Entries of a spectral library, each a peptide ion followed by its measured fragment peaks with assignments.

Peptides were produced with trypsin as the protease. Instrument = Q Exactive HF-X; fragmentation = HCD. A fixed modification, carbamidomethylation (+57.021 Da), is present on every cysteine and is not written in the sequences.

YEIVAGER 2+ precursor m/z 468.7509
102.057 45 E immonium
110.073 999
120.083 351
129.104 396
130.088 257
136.078 704 Y immonium
138.068 84
147.115 342
157.099 44
159.116 52
164.121 103
173.132 32
175.122 162 y1
177.105 74
185.167 63
192.116 35
201.126 34
202.090 40
209.143 882
212.106 72
213.163 30
225.102 33
226.122 33
237.138 567
244.133 47
249.164 123
265.122 453 a2
293.118 446 b2
294.185 104
338.186 29
349.192 31
351.208 321
355.218 42
361.189 81 y3
366.197 85
384.207 42
406.203 59 b3
407.158 58
415.201 33 y4-NH3
432.226 301 y4
462.275 73
466.256 146
526.238 75
531.296 381 y5
537.281 31
553.269 112
554.225 29
561.352 40
579.342 81
586.269 80
615.294 31
643.293 139
644.384 500 y6
660.341 158
682.328 35
700.340 522
724.413 50
755.412 29 y7-H2O
762.366 59
773.428 145 y7
779.462 59
790.363 30
799.409 257
838.455 39
Confidence: 99%

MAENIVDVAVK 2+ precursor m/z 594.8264
102.057 106 E immonium
104.055 618 M immonium
128.109 39
129.104 111 y1-H2O
130.070 367
130.088 96 y1-NH3
147.115 217 y1
158.066 68
173.095 77 int(AE-CO)
173.131 62
175.093 999 a2
200.142 90 int(NI-CO)
201.071 47
201.090 157 int(AE)
201.125 61
203.088 813 b2
226.085 91 int(EN-H2O)
228.138 81 int(NI)
240.138 97
244.096 164 int(EN)
246.185 190 y2
258.148 83
286.145 100 int(DVA)
300.944 87
311.176 69
314.175 76 int(VDV)
315.134 146 int(AEN)
317.223 281 y3
329.223 80
332.132 242 b3
339.170 82
357.176 57
357.225 59
385.213 206 int(VDVA)
393.220 60
401.153 86
416.292 314 y4
428.216 58
429.152 70 b4-NH3
442.235 47 int(NIVD)
446.176 135 b4
484.282 69
503.246 77
514.239 89
531.327 385 y5
541.305 40
542.233 53 b5-NH3
559.263 78 b5
612.344 61
630.391 916 y6
642.318 41
717.381 94
718.384 128
741.388 62
743.478 250 y7
830.476 64
831.466 148
840.479 42
857.519 388 y8
968.559 77 y9-H2O
969.539 62 y9-NH3
986.565 368 y9
997.527 45
1057.605 253 y10
Confidence: 99%